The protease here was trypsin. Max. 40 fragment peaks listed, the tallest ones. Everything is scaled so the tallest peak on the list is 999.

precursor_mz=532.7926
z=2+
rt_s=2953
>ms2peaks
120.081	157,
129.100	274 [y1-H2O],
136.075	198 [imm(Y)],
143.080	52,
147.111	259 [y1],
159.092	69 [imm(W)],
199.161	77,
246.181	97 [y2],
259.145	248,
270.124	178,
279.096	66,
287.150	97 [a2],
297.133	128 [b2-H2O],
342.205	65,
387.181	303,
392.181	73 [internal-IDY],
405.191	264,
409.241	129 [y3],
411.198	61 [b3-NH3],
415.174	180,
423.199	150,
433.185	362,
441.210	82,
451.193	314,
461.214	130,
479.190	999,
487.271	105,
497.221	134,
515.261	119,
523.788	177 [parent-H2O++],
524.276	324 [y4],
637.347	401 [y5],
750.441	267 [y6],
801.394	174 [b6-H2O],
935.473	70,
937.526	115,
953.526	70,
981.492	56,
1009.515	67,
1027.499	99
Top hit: QWLIDYVK
Estimated probability: 0.99
Chemical formula: C52H77N11O13
Bonds covered: 6 of 7
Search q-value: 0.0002
Peptide ends: one end was not made by the enzyme